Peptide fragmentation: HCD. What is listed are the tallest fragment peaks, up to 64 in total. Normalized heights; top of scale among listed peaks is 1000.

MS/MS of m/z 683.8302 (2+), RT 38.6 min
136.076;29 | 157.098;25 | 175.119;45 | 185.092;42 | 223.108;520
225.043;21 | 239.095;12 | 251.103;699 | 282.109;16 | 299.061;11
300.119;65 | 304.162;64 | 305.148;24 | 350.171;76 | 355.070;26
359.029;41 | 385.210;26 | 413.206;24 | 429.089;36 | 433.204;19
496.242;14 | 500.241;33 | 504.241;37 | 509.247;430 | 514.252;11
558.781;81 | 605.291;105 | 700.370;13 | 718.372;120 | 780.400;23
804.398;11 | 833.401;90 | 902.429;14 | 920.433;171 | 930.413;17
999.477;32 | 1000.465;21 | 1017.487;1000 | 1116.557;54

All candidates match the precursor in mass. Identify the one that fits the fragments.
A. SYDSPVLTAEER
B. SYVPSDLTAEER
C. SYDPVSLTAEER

Choose B, SYVPSDLTAEER.

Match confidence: 99%
Explained peaks: 136.076 immonium Y; 157.098 internal PS-28; 175.119 y1; 185.092 internal PS; 223.108 a2; 251.103 b2; 282.109 internal PSD-18; 300.119 internal PSD; 304.162 y2; 350.171 b3; 413.206 internal PSDL; 433.204 y3; 500.241 y9-18(2+); 504.241 y4; 509.247 y9(2+); 514.252 internal PSDLT; 558.781 y10(2+); 605.291 y5; 700.370 y6-18; 718.372 y6; 833.401 y7; 902.429 y8-18; 920.433 y8; 999.477 y9-18; 1000.465 y9-17; 1017.487 y9; 1116.557 y10